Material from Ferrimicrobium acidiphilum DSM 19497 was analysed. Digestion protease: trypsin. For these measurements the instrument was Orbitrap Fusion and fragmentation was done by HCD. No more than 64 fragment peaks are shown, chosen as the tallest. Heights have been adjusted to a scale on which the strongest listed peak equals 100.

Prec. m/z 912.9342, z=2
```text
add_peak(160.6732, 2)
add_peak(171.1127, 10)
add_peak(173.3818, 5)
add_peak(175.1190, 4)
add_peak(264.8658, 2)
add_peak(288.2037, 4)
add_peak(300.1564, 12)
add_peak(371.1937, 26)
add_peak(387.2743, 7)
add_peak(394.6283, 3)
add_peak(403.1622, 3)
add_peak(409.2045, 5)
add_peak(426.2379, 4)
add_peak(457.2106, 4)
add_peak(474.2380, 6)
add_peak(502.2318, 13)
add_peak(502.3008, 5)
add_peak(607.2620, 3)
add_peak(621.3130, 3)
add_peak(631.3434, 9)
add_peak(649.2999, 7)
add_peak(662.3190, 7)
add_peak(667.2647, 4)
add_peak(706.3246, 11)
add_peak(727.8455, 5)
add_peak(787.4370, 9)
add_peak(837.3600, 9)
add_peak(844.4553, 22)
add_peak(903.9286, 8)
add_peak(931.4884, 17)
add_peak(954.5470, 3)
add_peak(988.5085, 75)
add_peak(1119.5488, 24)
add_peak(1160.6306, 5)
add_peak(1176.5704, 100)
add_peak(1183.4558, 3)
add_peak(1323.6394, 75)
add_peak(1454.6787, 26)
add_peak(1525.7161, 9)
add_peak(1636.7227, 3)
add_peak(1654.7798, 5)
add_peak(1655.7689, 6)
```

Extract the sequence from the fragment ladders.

With a charge of 2+, the precursor at m/z 912.9342 amounts to 1823.854 Da as a neutral molecule.

y series, read from the C-terminus, starting from water plus a proton (19.018):
y1 175.1190: +156.1012 = R
y2 288.2037: +113.0847 = L/I
y3 387.2743: +99.0706 = V
y4 502.3008: +115.0265 = D
y5 631.3434: +129.0426 = E
y? 787.4370: +156.0936 = a gap (could be R, or G + V, in either order)
y? 844.4553: +57.0183 = G
y? 931.4884: +87.0331 = S
y? 988.5085: +57.0201 = G
y? 1119.5488: +131.0403 = M
y? 1176.5704: +57.0216 = G
y? 1323.6394: +147.0690 = F
y? 1454.6787: +131.0393 = M
y? 1525.7161: +71.0374 = A
Between the last y ion and the whole peptide (MH+): 299.15 = a gap (could be L/I + W, in either order)

Start at 1.007 (a proton) and follow the b series from the N-terminus:
b2 171.1127: +170.1054 = a gap (could be A + V, or G + L/I, in either order)
b3 300.1564: +129.0437 = E
b4 371.1937: +71.0373 = A
b5 502.2318: +131.0381 = M
b6 649.2999: +147.0681 = F
b7 706.3246: +57.0247 = G
b8 837.3600: +131.0354 = M

These steps get as far as <gap 170.1054>EAMFGMGSG<gap 156.0936>EDVLR, leaving the gaps open. L = Leu or Ile.

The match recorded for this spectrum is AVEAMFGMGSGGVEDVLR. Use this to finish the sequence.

AV weighs 170.106, for the gap of 170.1054.
GV weighs 156.090, for the gap of 156.0936.
Total: 1823.855 Da calculated, 1823.854 Da from the precursor.

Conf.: 99%
Ions assigned: 171.1127 [b2], 175.1190 [y1], 288.2037 [y2], 300.1564 [b3], 371.1937 [b4], 387.2743 [y3], 474.2380 [a5], 502.2318 [b5], 502.3008 [y4], 631.3434 [y5], 649.2999 [b6], 662.3190 [y13 2+], 706.3246 [b7], 727.8455 [y14 2+], 787.4370 [y7], 837.3600 [b8], 844.4553 [y8], 903.9286 [prec-H2O 2+], 931.4884 [y9], 988.5085 [y10], 1119.5488 [y11], 1176.5704 [y12], 1323.6394 [y13], 1454.6787 [y14], 1525.7161 [y15]